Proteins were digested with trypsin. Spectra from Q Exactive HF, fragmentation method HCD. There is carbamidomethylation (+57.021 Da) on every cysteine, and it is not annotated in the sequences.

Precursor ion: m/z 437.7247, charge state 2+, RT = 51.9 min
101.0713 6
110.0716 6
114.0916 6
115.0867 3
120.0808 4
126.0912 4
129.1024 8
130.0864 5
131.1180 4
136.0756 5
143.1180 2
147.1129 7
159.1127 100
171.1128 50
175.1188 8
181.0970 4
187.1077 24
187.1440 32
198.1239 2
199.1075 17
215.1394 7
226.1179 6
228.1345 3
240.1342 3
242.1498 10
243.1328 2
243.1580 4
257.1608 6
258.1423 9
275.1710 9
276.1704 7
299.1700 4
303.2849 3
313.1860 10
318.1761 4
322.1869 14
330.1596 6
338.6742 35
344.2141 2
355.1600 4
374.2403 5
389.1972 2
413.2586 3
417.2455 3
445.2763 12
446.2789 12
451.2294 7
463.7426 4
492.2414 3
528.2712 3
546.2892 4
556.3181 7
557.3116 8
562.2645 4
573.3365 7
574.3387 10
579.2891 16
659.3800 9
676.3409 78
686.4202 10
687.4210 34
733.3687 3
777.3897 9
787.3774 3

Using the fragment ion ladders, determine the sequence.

Taking the precursor at m/z 437.7247 with its charge of 2+, we get a neutral mass of 873.435 Da.

y series, read from the C-terminus, starting from water plus a proton (19.018):
y1 175.1188: +156.1010 = R
y2 322.1869: +147.0681 = F
y3 451.2294: +129.0425 = E
y4 579.2891: +128.0597 = Q
y5 676.3409: +97.0518 = P
y6 777.3897: +101.0488 = T
Gap between the last y ion and the whole peptide (MH+): 97.05 = P

Peptide match PTPQEFR; calc. mass 873.434 Da.

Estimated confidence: firm
Explained peaks: 175.12 [y(1) +R], 322.19 [y(2) +F], 451.23 [y(3) +E], 579.29 [y(4) +Q], 676.34 [y(5) +P], 338.67 [y(5)^2], 777.39 [y(6) +T], 389.20 [y(6)^2], 199.11 [b(2) +PT], 562.26 [y(4)-17], 330.16 [y(5)-17^2], 181.10 [b(2)-18], 171.11 [a(2)], 355.16 [int(PQE)], 101.07 [Imm-Q], 120.08 [Imm-F]